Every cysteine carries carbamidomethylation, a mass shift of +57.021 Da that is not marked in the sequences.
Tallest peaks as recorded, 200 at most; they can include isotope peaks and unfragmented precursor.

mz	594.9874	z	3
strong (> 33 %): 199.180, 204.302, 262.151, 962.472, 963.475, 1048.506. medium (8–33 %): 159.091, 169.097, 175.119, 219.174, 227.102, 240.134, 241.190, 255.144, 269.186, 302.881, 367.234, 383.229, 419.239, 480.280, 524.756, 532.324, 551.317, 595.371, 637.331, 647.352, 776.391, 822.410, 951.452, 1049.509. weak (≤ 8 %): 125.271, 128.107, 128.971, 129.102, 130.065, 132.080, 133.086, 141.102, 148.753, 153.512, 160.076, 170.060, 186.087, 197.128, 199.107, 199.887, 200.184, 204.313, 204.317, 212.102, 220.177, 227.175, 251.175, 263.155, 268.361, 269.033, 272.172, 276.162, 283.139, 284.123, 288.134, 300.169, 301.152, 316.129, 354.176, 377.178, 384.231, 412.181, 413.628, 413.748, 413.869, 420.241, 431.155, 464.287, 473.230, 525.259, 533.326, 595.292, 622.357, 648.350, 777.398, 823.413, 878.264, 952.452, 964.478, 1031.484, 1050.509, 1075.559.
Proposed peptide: [Acetyl]-ILNPAAIPEGQFIDSR
Probability: 85%
Formula: C80H127N21O25
Theoretical neutral mass: 1781.9312 Da
Explained intensity: 34%
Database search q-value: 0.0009
Marked peaks: a1+ (128.107), y1+ (175.119), internal PAA (240.134), a2+ (241.190), b2-H2O+ (251.175), y2+ (262.151), y2+ iso1 (263.155), b2+ (269.186), internal NPA (283.139), internal PEG (284.123), internal NPAA (354.176), y3+ (377.178), b3+ (383.229), b3+ iso1 (384.231), internal PEGQ (412.181), y4-NH3+ (473.230), b4+ (480.280), y9++ (524.756), y9++ iso1 (525.259), b5+ (551.317), b6+ (622.357), y5+ (637.331), y7+ (822.410), y7+ iso1 (823.413), y8+ (951.452), y8+ iso1 (952.452), y9-NH3+ (1031.484), y9+ (1048.506), y9+ iso1 (1049.509), y9+ iso2 (1050.509)

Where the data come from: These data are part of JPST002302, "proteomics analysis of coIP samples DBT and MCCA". This sample is of Mus musculus origin. Conditions of this sample: treatment: IgG control pull-down. The digestion used trypsin. The instrument was Q Exactive, and the fragmentation method was HCD.